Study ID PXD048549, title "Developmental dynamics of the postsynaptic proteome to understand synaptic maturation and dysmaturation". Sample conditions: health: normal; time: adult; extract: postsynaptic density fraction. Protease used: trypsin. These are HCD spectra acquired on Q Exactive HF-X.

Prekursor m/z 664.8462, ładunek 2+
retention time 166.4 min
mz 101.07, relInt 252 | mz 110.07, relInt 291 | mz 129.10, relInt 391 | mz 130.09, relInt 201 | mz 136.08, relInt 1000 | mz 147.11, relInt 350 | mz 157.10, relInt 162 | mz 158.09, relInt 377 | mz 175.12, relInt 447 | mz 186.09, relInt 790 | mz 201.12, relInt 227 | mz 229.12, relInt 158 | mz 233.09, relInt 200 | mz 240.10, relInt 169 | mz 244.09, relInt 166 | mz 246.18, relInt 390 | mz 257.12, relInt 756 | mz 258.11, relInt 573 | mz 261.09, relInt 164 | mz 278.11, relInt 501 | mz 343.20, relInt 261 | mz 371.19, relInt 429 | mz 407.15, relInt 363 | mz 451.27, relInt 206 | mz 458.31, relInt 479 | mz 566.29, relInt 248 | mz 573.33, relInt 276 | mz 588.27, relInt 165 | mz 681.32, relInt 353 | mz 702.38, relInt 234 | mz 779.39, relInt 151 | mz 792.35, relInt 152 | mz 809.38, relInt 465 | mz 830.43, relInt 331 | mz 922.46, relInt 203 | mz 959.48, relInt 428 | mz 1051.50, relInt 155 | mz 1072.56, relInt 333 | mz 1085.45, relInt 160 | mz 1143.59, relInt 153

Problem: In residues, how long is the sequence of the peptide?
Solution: Number of residues: 12.

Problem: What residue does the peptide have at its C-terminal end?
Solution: Arginine (R)

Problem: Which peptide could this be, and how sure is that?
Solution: NAALEQEN(deam)GLLR (confidence 99%)

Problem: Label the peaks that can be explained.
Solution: 101.07 -> imm. Q, 158.09 -> a2, 175.12 -> y1, 186.09 -> b2, 240.10 -> b3-NH3, 257.12 -> b3, 371.19 -> int LEQ, 458.31 -> y4, 573.33 -> y5, 702.38 -> y6, 830.43 -> y7, 959.48 -> y8, 1072.56 -> y9, 1143.59 -> y10